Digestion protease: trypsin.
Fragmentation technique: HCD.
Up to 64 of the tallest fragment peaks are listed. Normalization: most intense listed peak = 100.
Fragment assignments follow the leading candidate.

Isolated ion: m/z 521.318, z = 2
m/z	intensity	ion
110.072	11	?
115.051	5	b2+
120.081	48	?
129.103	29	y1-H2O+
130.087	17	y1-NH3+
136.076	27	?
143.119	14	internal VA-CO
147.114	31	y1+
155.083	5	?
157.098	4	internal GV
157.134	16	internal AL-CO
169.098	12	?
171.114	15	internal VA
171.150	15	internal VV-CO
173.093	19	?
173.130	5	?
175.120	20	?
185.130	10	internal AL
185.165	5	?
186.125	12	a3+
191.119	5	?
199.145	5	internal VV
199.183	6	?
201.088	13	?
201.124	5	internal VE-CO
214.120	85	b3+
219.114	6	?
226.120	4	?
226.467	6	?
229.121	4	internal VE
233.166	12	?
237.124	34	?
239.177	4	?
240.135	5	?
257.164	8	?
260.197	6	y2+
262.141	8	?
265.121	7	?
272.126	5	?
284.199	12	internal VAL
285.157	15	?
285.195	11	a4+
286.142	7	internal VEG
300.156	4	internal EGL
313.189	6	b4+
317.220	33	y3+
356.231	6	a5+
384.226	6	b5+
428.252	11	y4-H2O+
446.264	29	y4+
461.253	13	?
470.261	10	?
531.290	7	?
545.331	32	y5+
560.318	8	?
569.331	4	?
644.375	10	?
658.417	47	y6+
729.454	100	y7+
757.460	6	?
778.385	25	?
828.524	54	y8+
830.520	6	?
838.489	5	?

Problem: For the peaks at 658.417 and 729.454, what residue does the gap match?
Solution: The observed gap, 71.037, agrees with the residue mass of alanine (A), 71.037.

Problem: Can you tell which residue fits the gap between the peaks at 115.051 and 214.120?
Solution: The separation is 99.069, consistent with valine (V) at residue mass 99.068.

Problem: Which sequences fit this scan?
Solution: {"GGVVALVEGLK": 0.99}

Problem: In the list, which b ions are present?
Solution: b2, b3, b4 and b5.